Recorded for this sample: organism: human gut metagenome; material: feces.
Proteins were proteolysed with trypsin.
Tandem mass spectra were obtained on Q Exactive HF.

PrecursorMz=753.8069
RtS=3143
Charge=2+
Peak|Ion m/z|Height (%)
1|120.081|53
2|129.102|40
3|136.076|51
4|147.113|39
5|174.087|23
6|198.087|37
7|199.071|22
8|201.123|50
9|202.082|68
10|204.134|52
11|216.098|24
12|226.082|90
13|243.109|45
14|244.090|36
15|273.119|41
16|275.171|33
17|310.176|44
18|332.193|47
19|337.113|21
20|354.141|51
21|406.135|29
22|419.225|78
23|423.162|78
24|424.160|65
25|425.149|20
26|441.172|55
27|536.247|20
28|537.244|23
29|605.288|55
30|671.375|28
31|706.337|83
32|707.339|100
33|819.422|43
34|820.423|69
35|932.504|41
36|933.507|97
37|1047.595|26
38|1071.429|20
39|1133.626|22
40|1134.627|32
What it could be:
1. NSAYDEEAMADYK (prob. 0.90)
Bond coverage: 5 of 12
Annotated peaks: 202.08 (b2); 136.08 (Imm-Y); 310.18 (y2); 273.12 (b3); 129.10 (y1-H2O); 147.11 (y1); 174.09 (a2); 1071.43 (y9)